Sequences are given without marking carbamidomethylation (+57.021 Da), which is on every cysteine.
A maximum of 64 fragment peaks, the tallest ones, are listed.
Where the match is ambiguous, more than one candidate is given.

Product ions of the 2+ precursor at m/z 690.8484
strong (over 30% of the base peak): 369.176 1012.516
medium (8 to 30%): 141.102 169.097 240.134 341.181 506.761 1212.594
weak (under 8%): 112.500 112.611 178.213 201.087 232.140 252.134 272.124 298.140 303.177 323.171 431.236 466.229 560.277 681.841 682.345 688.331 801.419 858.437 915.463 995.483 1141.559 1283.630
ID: PAAEPGGLQEQAGR, probability 0.99
Chemical formula: C57H93N19O21
Monoisotopic mass: 1379.6793 Da
Matched intensity: 97%
Termini: one end was not made by the enzyme
Order not shown by the fragments: G13-R14
Marked peaks: [(232.14, "y2"), (303.18, "y3"), (431.24, "y4"), (560.28, "y5"), (688.33, "y6"), (801.42, "y7"), (858.44, "y8"), (915.46, "y9"), (1012.52, "y10"), (506.76, "y10^2+"), (1141.56, "y11"), (1212.59, "y12"), (1283.63, "y13"), (169.10, "b2"), (240.13, "b3"), (369.18, "b4"), (466.23, "b5"), (995.48, "y10-NH3"), (141.10, "a2"), (341.18, "a4"), (681.84, "parent-H2O^2+"), (201.09, "int(AE)"), (272.12, "int(AAE)"), (298.14, "int(AEP)"), (682.35, "parent-H2O^2+ isotope")]

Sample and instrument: Sample details: run type: standard; material: synthetic tryptic peptide pool. These are HCD spectra acquired on Orbitrap Fusion ETD. Source: synthetic peptides.